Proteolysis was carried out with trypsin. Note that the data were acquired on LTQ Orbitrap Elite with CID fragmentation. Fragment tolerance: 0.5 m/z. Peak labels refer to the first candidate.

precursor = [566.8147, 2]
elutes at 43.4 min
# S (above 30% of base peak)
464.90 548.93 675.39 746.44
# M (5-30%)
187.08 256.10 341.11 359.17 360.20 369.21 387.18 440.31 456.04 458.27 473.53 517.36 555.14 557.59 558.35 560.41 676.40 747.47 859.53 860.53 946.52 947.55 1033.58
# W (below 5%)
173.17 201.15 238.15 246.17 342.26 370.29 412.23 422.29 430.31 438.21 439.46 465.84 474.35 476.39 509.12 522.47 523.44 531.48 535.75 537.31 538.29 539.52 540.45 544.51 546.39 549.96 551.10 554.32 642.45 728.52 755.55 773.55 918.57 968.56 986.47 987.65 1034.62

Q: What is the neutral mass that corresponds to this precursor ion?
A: 1131.615 Da, i.e. (m/z − 1.00728) × 2.

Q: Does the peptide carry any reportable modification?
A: No modifications to list.

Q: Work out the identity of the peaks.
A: y3 +NVK = 360.20, y5 +SI = 560.41, y6 +D = 675.39, y7 +A = 746.44, y8 +I = 859.53, y9 +S = 946.52, y10 +S = 1033.58, y10^2 = 517.36, b2 +VS = 187.08, b4 +SI = 387.18, b5 +A = 458.27, b8 +DSI = 773.55, b10 +NV = 986.47, y9-18^2 = 464.90, b3-18 = 256.10, b4-18 = 369.21, b5-18 = 440.31, b7-18 = 642.45, b8-18 = 755.55, b10-18 = 968.56, a4 = 359.17, y4 or y9^2 = 473.53, parent-18^2 = 557.59, b4-18 M+1 = 370.29, y6 M+1 = 676.40, y7 M+1 = 747.47, y8 M+1 = 860.53, y9 M+1 = 947.55, b10 M+1 = 987.65, y10 M+1 = 1034.62

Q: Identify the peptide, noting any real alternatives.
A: VSSIADSINVK (high, 99%)